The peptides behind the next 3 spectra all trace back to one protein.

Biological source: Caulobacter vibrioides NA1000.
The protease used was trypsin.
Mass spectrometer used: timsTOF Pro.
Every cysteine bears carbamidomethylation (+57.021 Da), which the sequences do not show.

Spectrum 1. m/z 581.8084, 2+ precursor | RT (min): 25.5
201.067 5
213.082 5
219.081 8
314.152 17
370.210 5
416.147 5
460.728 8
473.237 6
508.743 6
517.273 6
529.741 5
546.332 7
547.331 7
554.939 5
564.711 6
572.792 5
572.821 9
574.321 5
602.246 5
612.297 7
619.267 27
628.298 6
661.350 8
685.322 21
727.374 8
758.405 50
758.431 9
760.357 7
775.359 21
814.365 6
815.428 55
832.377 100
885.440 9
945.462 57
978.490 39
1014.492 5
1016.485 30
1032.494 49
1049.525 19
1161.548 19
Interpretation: IAYGPDAVSAAK
Certainty: 99%
Peak annotations: 546.332: y(6), 661.350: y(7), 758.405: y(8), 815.428: y(9), 945.462: b(10), 978.490: y(10), 1032.494: y(11)-NH3, 1049.525: y(11)

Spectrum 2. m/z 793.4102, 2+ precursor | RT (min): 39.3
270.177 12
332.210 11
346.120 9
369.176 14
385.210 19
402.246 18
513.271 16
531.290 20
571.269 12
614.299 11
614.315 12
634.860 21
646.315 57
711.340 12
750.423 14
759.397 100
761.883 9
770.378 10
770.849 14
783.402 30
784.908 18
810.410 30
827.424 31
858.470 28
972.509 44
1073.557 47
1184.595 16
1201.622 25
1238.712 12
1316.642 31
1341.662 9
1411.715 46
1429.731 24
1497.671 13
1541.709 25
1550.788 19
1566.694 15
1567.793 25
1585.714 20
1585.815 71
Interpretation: GVLDQTNVLDEAGVR
Certainty: 99%
Peak annotations: 270.177: b(3), 385.210: b(4), 402.246: y(4), 513.271: b(5), 531.290: y(5), 614.315: b(6), 646.315: y(6), 711.340: b(7)-NH3, 759.397: y(7), 784.908: precursor-NH3 2+, 810.410: b(8)-NH3, 827.424: b(8), 858.470: y(8), 972.509: y(9), 1073.557: y(10), 1184.595: b(11), 1201.622: y(11), 1316.642: y(12), 1411.715: b(14), 1429.731: y(13), 1585.815: precursor

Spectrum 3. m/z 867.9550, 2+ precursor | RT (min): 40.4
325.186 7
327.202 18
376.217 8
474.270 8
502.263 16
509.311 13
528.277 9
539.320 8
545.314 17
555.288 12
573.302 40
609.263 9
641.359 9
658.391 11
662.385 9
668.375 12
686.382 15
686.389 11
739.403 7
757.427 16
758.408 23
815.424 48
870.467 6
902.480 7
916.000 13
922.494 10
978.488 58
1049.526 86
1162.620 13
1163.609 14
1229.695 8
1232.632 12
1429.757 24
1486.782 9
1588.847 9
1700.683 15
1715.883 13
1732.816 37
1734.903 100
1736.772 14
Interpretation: FTGPVAIAYGPDAVSAAK
Certainty: 99%
Peak annotations: 325.186: int. GPVA, 376.217: y(4), 474.270: a(5), 502.263: b(5), 555.288: b(6)-H2O, 573.302: b(6), 658.391: a(7), 668.375: b(7)-H2O, 686.389: b(7), 739.403: b(8)-H2O, 757.427: b(8), 758.408: y(8), 815.424: y(9), 902.480: b(9)-H2O, 978.488: y(10), 1049.526: y(11), 1162.620: y(12), 1429.757: y(15), 1486.782: y(16), 1734.903: precursor

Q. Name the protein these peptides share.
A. Large ribosomal subunit protein uL10 (rplJ, B8GZW1).

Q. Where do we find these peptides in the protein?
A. FTGPVAIAYGPDAVSAAK (74-91), IAYGPDAVSAAK (80-91), GVLDQTNVLDEAGVR (108-122).

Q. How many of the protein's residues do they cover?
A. Out of 172 residues, 33; that is 19%.